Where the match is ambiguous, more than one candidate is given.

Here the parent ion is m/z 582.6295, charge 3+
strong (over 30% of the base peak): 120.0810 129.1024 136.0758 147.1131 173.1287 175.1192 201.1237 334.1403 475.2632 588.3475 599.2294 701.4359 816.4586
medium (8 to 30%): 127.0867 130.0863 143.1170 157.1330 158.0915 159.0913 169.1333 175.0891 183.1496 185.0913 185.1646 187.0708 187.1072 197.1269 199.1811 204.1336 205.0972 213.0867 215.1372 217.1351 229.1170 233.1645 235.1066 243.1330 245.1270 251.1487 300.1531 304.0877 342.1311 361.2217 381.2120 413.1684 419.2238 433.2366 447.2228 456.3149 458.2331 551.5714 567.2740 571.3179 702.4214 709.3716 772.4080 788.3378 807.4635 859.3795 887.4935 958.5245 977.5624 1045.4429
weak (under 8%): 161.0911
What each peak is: 175.1192 y1, 361.2217 y3, 475.2632 y4, 588.3475 y5, 701.4359 y6, 816.4586 y7, 887.4935 y8, 958.5245 y9, 205.0972 b2, 334.1403 b3, 447.2228 b4, 788.3378 b7, 859.3795 b8, 1045.4429 b10, 158.0915 y1-NH3, 458.2331 y4-NH3, 571.3179 y5-NH3, 185.0913 int. PD-CO, 187.0708 int. GE, 187.1072 int. SV, 201.1237 int. DL-CO, 213.0867 int. PD, 215.1372 int. EL-CO, 229.1170 int. DL, 243.1330 int. EL, 300.1531 int. GEL, 342.1311 int. PDE, 413.1684 int. PDEA, 599.2294 int. PDEAAD, 120.0810 Imm-F
Candidate sequences:
1) FGELPDEAADLLNSVR - secure, 99%
PTMs: none | Formula: C76H120N20O27 | Intensity explained: 58% | Cleavages seen: 11 of 15 | Precursor neutral mass: 1744.867 Da | Order taken from the database: F1-G2, P5-E7, S14-V15

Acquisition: Sampled organism(s): Maribacter sp. MAR_2009_72. Recorded for this sample: strain: MAR_2009_72 (DSM 29384); material: cells; medium: HaHa_100V with 0.3 g/L casamino acids; treatment: galactose; dose: 2 g/L; time: harvest at OD600 0.25. The proteins underwent trypsin digestion. Instrument and fragmentation method: Q Exactive HF, HCD.